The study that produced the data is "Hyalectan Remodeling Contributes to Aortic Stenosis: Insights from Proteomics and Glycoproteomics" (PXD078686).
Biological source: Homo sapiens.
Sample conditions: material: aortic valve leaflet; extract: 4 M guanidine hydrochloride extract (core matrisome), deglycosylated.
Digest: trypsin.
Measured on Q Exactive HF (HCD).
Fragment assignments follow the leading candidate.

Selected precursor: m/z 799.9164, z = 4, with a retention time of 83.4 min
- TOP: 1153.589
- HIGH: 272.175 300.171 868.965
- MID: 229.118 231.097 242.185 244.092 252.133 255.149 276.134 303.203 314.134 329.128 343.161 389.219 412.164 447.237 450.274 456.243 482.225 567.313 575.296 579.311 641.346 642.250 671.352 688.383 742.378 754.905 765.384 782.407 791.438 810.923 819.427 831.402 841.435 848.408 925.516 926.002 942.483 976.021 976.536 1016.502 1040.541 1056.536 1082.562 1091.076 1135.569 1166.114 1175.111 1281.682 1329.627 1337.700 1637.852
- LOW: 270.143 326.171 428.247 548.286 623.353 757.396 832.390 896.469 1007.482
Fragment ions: y3 (303.20), y4 (450.27), y5 (579.31), y6 (742.38), y7 (841.44), y8 (942.48), y9 (1056.54), y10 (1153.59), y11 (1281.68), y11^2+ (641.35), y13^2+ (754.91), y14 (1637.85), y14^2+ (819.43), y15^2+ (868.97), y16^2+ (925.52), y17^2+ (976.02), y18^2+ (1040.54), y19^2+ (1091.08), y21^2+ (1175.11), b2 (300.17), b3 (447.24), b4 (575.30), b5 (688.38), b6 (848.41), b8 (1016.50), y10-H2O (1135.57), y14-NH3^2+ (810.92), y19-NH3^2+ (1082.56), y21-H2O^2+ (1166.11), b5-NH3 (671.35), b11-H2O (1329.63), a2 (272.18), internal VE (229.12), internal TE (231.10), internal LK (242.19), internal EN (244.09), internal PAT-H2O (252.13), internal PAT (270.14), internal FQ (276.13), internal C(cam)PA (329.13), internal VEN (343.16), internal IFQ (389.22), internal IVEN (456.24)
Best candidate: WIFQIC(cam)PATETIVENLKPNTVYEFGVK, firm, 99%
Molecular formula: C149H226N34O42S; Monoisotopic mass: 3195.6315 Da; Backbone bonds with an ion: 21 of 26; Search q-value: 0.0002; Protein: Target of Nesh-SH3 (ABI3BP, Q7Z7G0); Order not fixed by the main ion series: W1-I2, P7-A8, N15-L16, G25-K27